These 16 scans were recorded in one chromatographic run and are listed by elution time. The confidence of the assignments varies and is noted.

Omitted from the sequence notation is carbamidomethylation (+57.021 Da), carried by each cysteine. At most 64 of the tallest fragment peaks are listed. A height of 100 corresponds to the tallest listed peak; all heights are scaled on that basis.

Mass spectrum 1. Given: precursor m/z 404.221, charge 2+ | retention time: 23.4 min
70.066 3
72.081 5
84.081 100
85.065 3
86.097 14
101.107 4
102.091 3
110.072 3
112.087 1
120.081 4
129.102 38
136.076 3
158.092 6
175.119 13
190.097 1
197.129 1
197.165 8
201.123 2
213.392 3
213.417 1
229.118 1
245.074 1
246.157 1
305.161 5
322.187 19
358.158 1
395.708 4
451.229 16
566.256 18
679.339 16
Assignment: no reliable match
Measured neutral mass: 806.427 Da

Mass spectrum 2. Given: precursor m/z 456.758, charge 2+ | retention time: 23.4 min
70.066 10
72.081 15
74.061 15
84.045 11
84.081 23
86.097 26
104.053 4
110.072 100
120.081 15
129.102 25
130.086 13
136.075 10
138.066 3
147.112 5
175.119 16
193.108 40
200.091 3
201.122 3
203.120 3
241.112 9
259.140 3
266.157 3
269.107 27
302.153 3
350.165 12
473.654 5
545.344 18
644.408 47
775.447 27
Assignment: HMVAVVTR
Conf.: very likely
Molecular formula: C39H69N13O10S; Calculated mass: 911.5011 Da; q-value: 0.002; Measured neutral mass: 911.501 Da; Stretches of unproven order: A4-T7
Assigned peaks: imm H 110.07; y6 644.41; b2 269.11; y7 775.45; y5 545.34; y1 175.12; imm V 72.08; imm T 74.06; b3-H2O 350.17; a2 241.11; imm M 104.05; y2-NH3 259.14; internal MVA 302.15; internal VT 201.12

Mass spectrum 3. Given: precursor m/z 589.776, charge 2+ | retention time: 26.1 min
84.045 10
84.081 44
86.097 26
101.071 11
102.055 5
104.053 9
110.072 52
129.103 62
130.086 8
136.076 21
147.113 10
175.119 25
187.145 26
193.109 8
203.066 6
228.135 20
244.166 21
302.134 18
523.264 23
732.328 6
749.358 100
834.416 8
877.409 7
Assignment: SDVQPEAYNR
Conf.: very likely
Molecular formula: C49H75N15O19; Calculated mass: 1177.5364 Da; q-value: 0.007; Measured neutral mass: 1177.537 Da; Stretches of unproven order: S1-D2, P5-E6, A7-N9
Assigned peaks: y6 749.36; y1 175.12; y4 523.26; imm Y 136.08; b3 302.13; imm Q 101.07; imm E-H2O 84.05; y7 877.41; b2 203.07; y6-NH3 732.33; imm E 102.06

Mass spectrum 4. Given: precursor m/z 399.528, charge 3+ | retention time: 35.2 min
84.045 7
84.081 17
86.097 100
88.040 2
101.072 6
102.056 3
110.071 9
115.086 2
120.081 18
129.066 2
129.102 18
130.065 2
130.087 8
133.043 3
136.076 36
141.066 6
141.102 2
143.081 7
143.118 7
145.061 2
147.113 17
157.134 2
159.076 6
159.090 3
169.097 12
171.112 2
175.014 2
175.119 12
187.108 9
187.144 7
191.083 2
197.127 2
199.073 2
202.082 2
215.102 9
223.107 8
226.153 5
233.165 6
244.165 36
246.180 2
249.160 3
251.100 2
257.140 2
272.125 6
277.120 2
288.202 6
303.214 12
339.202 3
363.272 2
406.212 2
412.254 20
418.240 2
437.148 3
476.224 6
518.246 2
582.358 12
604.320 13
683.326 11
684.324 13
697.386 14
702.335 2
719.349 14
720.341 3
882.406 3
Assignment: LGGSYDWDRK
Conf.: near certain
Molecular formula: C53H77N15O17; Calculated mass: 1195.5622 Da; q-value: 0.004; Measured neutral mass: 1195.562 Da; Stretches of unproven order: L1-G2, G3-S4
Assigned peaks: imm L/I 86.10; imm Y 136.08; y1-H2O 129.10; y1 147.11; imm K-NH3 84.08; y5 719.35; y4 604.32; y2 303.21; internal SY-CO 223.11; y1-NH3 130.09; a2 143.12; y7-H2O²⁺ 476.22; imm W 159.09; y6 882.41; b2 171.11; internal GS 145.06; internal SY 251.10; y3 418.24; imm D 88.04; internal GGS 202.08

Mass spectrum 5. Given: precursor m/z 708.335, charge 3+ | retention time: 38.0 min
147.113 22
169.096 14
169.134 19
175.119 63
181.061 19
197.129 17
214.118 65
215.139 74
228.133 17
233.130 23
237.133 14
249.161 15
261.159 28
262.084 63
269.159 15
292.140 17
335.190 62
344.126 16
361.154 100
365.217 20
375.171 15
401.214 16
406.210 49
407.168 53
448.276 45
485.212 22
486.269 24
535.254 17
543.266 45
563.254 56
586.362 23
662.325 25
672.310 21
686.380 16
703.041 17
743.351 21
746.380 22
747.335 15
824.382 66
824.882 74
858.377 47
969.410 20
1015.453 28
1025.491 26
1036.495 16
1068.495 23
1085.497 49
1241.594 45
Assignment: no peptide assigned
Measured neutral mass: 2121.983 Da
Several fragments fit a peptide of similar m/z: VNM[+15.9949]IPGHDGVVQDAEHCVK [z=3] - y1 147.11; b2 214.12; b3 361.15; y3 406.21; y5 672.31; y6 743.35; y7 858.38; y9 1085.50; y11 1241.59

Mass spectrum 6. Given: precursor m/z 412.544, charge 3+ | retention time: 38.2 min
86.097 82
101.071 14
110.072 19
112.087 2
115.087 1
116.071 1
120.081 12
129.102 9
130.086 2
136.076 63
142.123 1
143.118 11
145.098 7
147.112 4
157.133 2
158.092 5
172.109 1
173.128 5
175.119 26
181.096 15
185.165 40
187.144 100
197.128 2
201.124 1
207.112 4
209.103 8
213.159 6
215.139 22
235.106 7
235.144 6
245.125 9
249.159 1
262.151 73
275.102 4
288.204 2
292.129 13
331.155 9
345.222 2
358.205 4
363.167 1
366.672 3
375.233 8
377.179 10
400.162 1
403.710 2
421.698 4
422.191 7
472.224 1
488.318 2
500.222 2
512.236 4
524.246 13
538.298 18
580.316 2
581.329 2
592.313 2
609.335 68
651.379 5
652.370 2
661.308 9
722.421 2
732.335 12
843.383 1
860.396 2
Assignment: no peptide assigned
Measured neutral mass: 1234.610 Da

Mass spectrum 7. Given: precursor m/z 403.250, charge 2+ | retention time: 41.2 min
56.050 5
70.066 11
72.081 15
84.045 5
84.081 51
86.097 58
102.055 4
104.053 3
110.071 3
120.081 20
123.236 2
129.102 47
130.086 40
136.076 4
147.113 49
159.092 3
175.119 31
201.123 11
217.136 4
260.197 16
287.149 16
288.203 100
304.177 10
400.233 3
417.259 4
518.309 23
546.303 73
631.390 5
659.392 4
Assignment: no reliable match
Measured neutral mass: 804.485 Da

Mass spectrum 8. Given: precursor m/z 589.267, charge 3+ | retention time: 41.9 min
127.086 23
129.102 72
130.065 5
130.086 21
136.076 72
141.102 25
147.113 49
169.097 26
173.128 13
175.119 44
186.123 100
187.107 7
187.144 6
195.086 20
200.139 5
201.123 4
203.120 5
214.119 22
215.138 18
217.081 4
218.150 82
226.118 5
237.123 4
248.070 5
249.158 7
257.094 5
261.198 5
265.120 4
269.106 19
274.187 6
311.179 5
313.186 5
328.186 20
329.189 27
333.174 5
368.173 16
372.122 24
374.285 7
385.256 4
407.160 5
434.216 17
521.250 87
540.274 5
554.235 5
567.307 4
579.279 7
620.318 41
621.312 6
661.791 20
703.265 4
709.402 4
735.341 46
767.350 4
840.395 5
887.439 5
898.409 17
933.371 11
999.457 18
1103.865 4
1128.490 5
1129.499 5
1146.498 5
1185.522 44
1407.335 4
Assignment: unknown
Measured neutral mass: 1764.779 Da

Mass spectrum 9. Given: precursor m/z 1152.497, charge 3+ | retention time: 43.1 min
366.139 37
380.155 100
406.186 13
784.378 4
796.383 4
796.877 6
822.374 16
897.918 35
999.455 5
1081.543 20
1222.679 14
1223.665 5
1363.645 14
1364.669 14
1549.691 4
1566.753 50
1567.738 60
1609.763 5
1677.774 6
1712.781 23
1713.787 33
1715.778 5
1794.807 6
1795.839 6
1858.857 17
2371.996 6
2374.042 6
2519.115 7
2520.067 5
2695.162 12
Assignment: not identified
Measured neutral mass: 3454.469 Da

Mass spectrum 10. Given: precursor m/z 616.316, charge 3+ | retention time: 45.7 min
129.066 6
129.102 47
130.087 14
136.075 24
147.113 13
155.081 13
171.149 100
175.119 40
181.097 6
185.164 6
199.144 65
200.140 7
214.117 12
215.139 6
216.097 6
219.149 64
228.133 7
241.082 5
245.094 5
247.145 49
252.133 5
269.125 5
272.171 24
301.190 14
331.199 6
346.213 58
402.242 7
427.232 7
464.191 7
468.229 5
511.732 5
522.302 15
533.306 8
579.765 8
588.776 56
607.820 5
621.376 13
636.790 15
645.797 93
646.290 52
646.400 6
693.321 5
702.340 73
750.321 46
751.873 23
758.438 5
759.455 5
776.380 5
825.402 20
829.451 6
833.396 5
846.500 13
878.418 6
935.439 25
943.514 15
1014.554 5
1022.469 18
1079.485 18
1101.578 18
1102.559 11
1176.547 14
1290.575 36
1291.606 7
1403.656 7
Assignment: no confident match
Measured neutral mass: 1845.926 Da

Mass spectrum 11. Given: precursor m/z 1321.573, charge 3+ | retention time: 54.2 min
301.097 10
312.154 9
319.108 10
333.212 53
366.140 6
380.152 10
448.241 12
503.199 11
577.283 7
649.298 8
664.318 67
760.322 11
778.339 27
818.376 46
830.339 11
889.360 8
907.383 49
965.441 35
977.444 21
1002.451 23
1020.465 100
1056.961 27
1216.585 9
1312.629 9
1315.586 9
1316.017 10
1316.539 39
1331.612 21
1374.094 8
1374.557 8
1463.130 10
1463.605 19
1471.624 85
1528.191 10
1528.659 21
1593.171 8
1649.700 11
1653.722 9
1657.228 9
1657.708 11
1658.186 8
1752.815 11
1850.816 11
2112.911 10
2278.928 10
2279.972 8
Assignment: unknown
Measured neutral mass: 3961.697 Da

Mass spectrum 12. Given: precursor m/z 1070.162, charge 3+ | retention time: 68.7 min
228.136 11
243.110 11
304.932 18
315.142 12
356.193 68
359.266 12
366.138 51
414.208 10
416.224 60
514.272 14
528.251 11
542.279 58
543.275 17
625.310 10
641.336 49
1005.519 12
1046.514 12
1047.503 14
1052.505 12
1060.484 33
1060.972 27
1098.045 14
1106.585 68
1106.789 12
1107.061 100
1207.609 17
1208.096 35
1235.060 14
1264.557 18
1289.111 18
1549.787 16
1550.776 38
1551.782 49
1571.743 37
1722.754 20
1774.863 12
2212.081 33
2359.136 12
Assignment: unknown
Measured neutral mass: 3207.464 Da

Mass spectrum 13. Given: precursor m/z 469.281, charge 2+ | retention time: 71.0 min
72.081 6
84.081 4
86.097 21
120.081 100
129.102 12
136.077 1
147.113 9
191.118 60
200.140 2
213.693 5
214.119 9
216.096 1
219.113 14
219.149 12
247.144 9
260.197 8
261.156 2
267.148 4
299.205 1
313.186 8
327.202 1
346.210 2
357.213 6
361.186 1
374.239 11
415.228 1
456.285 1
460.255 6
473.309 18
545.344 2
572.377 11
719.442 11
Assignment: no peptide assigned
Measured neutral mass: 936.547 Da

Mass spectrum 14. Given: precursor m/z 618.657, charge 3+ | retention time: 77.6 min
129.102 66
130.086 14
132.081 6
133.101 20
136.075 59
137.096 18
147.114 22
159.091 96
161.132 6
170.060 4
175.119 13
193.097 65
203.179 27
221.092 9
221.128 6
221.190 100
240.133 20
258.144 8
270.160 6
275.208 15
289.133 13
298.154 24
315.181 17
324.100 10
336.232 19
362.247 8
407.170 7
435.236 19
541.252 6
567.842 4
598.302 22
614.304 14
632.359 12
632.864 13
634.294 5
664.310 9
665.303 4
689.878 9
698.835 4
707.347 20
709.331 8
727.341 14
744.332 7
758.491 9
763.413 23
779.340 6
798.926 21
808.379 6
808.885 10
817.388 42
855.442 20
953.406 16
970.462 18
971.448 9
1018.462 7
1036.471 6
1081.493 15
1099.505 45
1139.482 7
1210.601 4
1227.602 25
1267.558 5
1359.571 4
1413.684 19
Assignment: unidentified
Measured neutral mass: 1852.949 Da

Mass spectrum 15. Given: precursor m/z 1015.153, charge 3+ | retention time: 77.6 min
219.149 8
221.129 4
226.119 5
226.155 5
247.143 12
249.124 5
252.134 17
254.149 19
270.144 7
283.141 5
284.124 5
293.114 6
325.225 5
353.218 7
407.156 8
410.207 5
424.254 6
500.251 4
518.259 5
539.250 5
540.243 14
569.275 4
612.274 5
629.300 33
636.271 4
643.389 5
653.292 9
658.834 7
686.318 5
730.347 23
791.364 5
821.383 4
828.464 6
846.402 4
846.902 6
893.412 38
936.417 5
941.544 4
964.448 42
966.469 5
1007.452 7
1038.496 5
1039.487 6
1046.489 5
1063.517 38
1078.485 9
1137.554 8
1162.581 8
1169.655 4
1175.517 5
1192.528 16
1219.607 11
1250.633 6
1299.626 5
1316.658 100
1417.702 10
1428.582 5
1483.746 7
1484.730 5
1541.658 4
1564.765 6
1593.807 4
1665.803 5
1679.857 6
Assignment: unassigned
Measured neutral mass: 3042.437 Da

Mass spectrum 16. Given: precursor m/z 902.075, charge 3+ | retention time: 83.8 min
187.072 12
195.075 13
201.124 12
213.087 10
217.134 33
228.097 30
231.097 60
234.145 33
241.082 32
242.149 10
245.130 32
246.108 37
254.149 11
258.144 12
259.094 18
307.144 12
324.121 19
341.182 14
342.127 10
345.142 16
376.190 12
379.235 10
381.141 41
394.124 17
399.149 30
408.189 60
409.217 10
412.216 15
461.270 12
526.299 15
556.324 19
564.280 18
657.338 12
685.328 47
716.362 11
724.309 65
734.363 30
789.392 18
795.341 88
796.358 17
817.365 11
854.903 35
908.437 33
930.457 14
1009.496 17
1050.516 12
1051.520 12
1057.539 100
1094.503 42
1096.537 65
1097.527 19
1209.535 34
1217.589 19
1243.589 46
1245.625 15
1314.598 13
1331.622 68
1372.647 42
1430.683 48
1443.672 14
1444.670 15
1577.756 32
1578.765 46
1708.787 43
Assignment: unidentified
Measured neutral mass: 2703.203 Da

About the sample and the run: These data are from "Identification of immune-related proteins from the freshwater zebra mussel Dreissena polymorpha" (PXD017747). The sample under study is from Dreissena polymorpha. Digestion enzyme: trypsin. Mass spectrometer: Q Exactive HF.